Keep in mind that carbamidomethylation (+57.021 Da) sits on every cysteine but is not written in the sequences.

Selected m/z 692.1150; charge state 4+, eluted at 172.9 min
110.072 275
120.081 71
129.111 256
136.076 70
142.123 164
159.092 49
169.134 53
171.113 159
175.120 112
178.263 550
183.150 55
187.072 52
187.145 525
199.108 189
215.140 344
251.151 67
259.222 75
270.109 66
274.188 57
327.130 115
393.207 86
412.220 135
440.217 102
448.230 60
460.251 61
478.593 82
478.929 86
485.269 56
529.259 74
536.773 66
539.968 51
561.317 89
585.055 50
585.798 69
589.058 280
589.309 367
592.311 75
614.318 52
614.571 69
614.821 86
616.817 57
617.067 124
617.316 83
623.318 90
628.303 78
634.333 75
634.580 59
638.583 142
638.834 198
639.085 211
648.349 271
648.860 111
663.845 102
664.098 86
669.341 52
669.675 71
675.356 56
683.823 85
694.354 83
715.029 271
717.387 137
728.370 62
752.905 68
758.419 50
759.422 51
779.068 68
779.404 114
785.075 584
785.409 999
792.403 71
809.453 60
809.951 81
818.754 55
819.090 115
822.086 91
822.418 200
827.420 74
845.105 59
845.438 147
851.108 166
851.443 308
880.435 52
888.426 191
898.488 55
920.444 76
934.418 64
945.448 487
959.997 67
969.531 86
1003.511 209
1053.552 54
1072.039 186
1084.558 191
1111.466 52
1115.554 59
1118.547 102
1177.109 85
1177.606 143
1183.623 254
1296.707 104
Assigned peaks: y1 +R 175.12, y3 +WS 448.23, y4 +L 561.32, y5 +S 648.35, y6 +H 785.41, y6++ 393.21, y7 +L 898.49, y8 +A 969.53, y8++ 485.27, y9 +D 1084.56, y10 +V 1183.62, y10++ 592.31, y11 +L 1296.71, y11++ 648.86, y12++ +H 717.39, y12+++ 478.59, y13++ +A 752.91, y14++ +I 809.45, y14+++ 539.97, y17++ +DAD 960.00, y18++ +S 1003.51, y18+++ 669.34, y19++ +H 1072.04, y19+++ 715.03, y21++ +PL 1177.11, y21+++ 785.08, y22+++ +T 818.75, y22++++ 614.32, y23+++ +P 851.11, y23++++ 638.58, y24++++ +T 663.85, b2 +IT 215.14, b18+++ 623.32, a2 187.15, internal TP-CO 171.11, internal DA 187.07, internal TP 199.11, internal LH 251.15, H immonium 110.07, W immonium 159.09, y12+++ isotope 478.93, y22++++ isotope 614.57, y22++++ 2nd isotope 614.82, y23++++ isotope 638.83, y23++++ 2nd isotope 639.09, y24++++ isotope 664.10, y18+++ isotope 669.68, y14++ isotope 809.95, y22+++ isotope 819.09, y23+++ isotope 851.44, y21++ isotope 1177.61
Top candidate: ITPTPLHSDADIAHLVDALHSLWSR (prob. 99%)
Modifications: none
Molecular formula: C124H193N35O37
Precursor error: +0.4 ppm
Explained intensity: 59%
Cleavages seen: 20 of 24
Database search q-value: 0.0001

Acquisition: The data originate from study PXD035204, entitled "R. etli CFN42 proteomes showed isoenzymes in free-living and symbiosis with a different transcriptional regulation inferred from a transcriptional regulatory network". Taxon: Rhizobium etli CFN 42. Conditions of this sample: strain: CFN42; material: free-living cells; setting: free-living culture; time: 6 h growth; medium: minimal medium with ammonium chloride and succinate. Digestion of the proteins employed trypsin. Spectra were recorded on LTQ using HCD fragmentation.